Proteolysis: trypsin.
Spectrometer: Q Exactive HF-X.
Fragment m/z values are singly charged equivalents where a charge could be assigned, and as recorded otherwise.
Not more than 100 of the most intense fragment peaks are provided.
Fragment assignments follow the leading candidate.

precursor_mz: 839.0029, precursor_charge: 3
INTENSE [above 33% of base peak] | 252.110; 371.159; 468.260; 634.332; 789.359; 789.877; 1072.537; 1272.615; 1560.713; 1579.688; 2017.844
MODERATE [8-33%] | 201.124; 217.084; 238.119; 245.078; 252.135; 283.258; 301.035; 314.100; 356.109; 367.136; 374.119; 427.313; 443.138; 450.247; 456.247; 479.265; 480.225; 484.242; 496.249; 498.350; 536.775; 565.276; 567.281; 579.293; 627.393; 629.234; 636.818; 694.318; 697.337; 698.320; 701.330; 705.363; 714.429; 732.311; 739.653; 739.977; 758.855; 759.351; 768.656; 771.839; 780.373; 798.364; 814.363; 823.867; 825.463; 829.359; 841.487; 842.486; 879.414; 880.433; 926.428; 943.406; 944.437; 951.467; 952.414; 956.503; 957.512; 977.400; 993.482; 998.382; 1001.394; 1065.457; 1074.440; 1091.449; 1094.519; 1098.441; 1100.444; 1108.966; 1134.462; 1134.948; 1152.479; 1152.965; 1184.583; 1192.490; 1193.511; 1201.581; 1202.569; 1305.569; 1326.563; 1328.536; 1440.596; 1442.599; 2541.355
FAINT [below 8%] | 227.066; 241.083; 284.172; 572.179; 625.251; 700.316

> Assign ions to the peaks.
1072.54 y10, 1272.62 y12, 714.43 y7, 1152.48 y21-H3PO4++, 1201.58 y11, 201.12 b2, 957.51 y9, 636.82 y12++, 943.41 y17-H2O++, 1108.97 y20-H3PO4++, 498.35 y5, 1074.44 y19++, 952.41 y17++, 825.46 y8-NH3, 842.49 y8, 427.31 y4, 374.12 internal EDE, 759.35 y14++ isotope, 814.36 y15-H2O++, 758.86 y14++, 627.39 y6, 1065.46 y19-H2O++, 701.33 y13++, 356.11 internal EDE-H2O, 283.26 y2, 479.27 y9++, 536.78 y10++

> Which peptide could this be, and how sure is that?
LSS(+79.97)EDEEEDEAEDDQSEASGK(+4.03)K(+4.03)
P(correct): 0.98

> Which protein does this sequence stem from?
Neuroguidin (NGDN, Q8NEJ9), residues 141 to 162.

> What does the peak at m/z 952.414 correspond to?
m/z 952.414 represents y17++, namely the last 17 residues (EEEDEAEDDQSEASGKK), charge 2+.

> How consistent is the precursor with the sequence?
The computed m/z is 839.0037; the error is therefore -1.0 ppm.

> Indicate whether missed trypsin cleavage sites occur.
No missed cleavages.